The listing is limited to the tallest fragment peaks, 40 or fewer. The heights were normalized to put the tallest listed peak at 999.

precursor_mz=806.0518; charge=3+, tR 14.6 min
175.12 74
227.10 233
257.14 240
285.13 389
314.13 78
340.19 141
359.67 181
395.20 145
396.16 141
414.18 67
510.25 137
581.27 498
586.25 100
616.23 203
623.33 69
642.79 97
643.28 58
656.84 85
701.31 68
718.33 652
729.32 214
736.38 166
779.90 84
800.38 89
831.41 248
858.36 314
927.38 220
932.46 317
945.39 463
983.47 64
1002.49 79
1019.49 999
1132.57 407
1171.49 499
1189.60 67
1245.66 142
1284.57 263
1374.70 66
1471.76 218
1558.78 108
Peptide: HFESDIESPELISTIHGEGYR
Match confidence: 99%
Formula: C106H158N28O37; Monoisotopic mass: 2415.1343 Da; Intensity explained: 95%; Backbone bonds with an ion: 16 of 20; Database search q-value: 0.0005; Order taken from the database: H1-F2, S4-D5, G17-E18, G19-Y20
Peak identities:
- 175.12: y1
- 227.10: internal PE
- 257.14: a2
- 285.13: b2
- 314.13: internal ESP
- 340.19: internal PEL
- 359.67: y6^2
- 395.20: y3
- 396.16: b3-18
- 414.18: b3
- 510.25: y9^2
- 581.27: y5
- 586.25: b10^2
- 616.23: b5
- 623.33: y11^2
- 642.79: b11^2
- 718.33: y6
- 729.32: b6
- 736.38: y13^2
- 779.90: y14^2
- 800.38: prec-17^3
- 831.41: y7
- 858.36: b7
- 927.38: b8-18
- 932.46: y8
- 945.39: b8
- 1019.49: y9
- 1132.57: y10
- 1171.49: b10
- 1245.66: y11
- 1284.57: b11
- 1374.70: y12
- 1471.76: y13
- 1558.78: y14

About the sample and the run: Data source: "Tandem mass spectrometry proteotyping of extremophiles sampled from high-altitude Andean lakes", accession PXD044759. Experimental condition: organism: unclassified Chromatiaceae bacterium; strain: isolate SS13; material: cells. The sample was digested using trypsin. Spectrometer: Q Exactive HF.